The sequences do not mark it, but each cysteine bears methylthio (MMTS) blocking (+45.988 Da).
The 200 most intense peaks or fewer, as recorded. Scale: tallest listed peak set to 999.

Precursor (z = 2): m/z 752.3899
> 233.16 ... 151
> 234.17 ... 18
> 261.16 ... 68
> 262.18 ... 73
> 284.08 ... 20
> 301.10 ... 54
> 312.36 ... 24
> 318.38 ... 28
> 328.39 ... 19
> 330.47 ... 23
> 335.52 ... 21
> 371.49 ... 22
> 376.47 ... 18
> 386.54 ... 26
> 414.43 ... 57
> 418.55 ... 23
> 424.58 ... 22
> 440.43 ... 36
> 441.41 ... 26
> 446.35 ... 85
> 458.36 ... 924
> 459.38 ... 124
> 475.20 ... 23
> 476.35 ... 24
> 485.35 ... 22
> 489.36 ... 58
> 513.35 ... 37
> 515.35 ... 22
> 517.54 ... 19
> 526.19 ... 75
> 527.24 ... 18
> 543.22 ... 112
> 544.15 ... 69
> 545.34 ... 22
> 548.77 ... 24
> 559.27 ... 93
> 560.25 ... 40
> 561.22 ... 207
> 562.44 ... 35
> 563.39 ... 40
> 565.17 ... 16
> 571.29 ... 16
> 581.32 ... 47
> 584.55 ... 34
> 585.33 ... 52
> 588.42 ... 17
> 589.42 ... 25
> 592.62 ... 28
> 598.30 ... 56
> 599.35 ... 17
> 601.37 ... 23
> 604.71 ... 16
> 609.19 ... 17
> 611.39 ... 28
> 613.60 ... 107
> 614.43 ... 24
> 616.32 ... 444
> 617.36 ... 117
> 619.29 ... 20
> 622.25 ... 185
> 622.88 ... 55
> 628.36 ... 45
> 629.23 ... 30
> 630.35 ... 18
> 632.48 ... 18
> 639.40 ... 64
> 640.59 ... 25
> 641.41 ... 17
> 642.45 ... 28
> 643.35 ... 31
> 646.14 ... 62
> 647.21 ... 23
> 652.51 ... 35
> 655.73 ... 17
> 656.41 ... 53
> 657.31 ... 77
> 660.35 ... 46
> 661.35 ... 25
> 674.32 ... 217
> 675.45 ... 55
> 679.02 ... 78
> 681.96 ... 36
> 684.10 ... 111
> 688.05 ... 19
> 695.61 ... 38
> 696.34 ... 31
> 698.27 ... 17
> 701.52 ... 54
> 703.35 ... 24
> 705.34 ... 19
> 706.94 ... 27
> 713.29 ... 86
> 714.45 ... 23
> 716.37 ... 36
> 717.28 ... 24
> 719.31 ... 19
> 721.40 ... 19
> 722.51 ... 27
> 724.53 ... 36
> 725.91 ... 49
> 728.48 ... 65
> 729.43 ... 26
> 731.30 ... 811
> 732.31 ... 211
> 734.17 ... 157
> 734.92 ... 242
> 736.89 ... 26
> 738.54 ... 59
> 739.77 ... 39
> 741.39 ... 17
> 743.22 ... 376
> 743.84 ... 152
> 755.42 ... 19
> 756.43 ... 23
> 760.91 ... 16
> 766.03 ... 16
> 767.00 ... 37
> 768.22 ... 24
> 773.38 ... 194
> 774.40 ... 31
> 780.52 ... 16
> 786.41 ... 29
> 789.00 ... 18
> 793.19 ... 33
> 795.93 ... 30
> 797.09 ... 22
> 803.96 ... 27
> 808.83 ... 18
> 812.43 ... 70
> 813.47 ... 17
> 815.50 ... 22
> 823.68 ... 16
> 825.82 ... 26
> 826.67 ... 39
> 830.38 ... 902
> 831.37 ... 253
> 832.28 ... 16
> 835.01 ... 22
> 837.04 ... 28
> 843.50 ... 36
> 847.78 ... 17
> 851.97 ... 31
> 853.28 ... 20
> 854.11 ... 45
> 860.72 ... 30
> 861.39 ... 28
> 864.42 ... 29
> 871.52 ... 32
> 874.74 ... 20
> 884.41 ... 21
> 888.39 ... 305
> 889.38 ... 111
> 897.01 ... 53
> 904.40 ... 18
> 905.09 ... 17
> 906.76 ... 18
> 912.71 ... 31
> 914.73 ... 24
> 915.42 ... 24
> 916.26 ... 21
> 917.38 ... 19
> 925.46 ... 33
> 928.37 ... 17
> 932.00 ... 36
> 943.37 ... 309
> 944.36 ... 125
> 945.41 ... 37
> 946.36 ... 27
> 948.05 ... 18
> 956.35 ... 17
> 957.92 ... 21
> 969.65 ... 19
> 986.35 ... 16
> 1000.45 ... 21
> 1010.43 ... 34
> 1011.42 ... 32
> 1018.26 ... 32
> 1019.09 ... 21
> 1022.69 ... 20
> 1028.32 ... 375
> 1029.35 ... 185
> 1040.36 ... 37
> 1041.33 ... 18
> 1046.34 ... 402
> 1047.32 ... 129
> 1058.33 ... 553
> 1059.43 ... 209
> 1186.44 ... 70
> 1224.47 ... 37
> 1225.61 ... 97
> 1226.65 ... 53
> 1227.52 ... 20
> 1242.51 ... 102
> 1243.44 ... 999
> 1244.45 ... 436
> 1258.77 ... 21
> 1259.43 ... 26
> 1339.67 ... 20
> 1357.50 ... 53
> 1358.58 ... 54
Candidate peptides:
- FIGQDIVDGTPVDK (confidence 99%)
Molecular formula: C67H106N16O23; Matched intensity: 63%; Cleavages seen: 9 of 13; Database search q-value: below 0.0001; Measured neutral mass: 1502.765 Da
Annotated peaks: 1243.44 is y12, 458.36 is y4, 830.38 is y8, 731.30 is y7, 1058.33 is y10, 616.32 is y6, 1244.45 is y12+i, 1046.34 is b10, 743.22 is precursor-H2O²⁺, 943.37 is y9, 888.39 is b8, 831.37 is y8+i, 674.32 is b6, 732.31 is y7+i, 1059.43 is y10+i, 561.22 is b5, 773.38 is b7, 622.25 is y12²⁺, 233.16 is a2, 1047.32 is b10+i, 944.36 is y9+i, 459.38 is y4+i, 617.36 is y6+i, 543.22 is b5-H2O, 889.38 is b8+i, 1242.51 is b12, 1225.61 is b12-NH3, 559.27 is y5, 713.29 is y7-H2O, 446.35 is b4, 657.31 is b6-NH3, 262.18 is y2, 261.16 is b2, 598.30 is y6-H2O, 675.45 is b6+i, 1226.65 is b12-NH3+i, 560.25 is y5+i, 925.46 is y9-H2O, 774.40 is b7+i, 714.45 is y7-H2O+i

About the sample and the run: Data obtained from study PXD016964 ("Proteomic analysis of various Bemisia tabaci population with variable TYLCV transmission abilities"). Organism: Bemisia tabaci. Conditions of this sample: material: whole adult insects; medium: cotton seedlings. For digestion, trypsin was used. Tandem mass spectra were obtained on LTQ Orbitrap Velos. Low-resolution MS/MS; allow 0.5 m/z on fragment masses.